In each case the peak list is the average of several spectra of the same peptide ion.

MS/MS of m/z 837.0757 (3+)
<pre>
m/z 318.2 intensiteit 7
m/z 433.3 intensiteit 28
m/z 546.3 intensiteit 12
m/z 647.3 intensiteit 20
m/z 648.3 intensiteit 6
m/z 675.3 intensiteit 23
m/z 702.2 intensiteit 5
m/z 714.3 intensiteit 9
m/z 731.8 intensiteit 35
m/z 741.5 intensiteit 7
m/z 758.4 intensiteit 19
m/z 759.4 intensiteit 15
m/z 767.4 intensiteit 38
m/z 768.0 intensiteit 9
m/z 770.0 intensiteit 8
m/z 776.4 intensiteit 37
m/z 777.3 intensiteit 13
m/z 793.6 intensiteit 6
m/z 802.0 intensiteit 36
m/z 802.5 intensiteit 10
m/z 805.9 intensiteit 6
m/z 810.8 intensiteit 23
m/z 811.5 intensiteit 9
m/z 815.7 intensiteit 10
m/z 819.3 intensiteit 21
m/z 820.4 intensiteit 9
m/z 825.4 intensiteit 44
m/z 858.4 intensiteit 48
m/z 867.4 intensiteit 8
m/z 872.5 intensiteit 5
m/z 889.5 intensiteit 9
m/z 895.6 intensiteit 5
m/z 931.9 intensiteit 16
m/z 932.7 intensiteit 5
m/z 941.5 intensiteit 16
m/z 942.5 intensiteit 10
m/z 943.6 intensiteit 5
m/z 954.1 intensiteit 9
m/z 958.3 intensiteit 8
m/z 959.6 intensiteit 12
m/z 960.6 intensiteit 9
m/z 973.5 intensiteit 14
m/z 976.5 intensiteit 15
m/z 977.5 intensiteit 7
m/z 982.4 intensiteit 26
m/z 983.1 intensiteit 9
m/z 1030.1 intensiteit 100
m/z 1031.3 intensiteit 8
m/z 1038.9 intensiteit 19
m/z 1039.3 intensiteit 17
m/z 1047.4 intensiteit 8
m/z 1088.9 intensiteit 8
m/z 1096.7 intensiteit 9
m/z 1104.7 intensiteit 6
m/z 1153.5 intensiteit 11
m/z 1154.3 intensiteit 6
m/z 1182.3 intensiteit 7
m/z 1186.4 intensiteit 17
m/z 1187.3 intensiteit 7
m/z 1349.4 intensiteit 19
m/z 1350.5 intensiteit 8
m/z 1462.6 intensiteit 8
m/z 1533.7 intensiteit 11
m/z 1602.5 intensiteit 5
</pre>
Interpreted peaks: 318.2 y3 | 433.3 y4 | 546.3 y5 | 647.3 y6 | 776.4 y7 | 889.5 y8 | 976.5 y9 | 1047.4 y10 | 702.2 b6 | 1186.4 b10 | 1349.4 b11 | 675.3 b11^2+ | 1462.6 b12 | 731.8 b12^2+ | 1533.7 b13 | 767.4 b13^2+ | 810.8 b14^2+ | 867.4 b15^2+ | 931.9 b16^2+ | 982.4 b17^2+ | 1038.9 b18^2+ | 1153.5 b20^2+ | 1182.3 b21^2+ | 872.5 y8-NH3 | 895.6 y16-H2O^2+ | 802.0 b14-H2O^2+ | 858.4 b15-H2O^2+ | 973.5 b17-H2O^2+ | 1030.1 b18-H2O^2+ | 758.4 y7-H2O or b13-H2O^2+ | 1096.7 b19^2+ or y19-H2O^2+ | 648.3 y6 13C | 777.3 y7 13C | 977.5 y9 13C | 1187.3 b10 13C | 1350.5 b11 13C
Call: LADC[Carbamidomethyl]IEQNLEYLASIETLDNGK (99%)
Molecular formula: C107H173N27O40S
Cleavages seen: 13 of 21

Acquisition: Species of origin: Schizosaccharomyces pombe. Ion dissociation was performed by CID. Fragment tolerance: 0.5 m/z.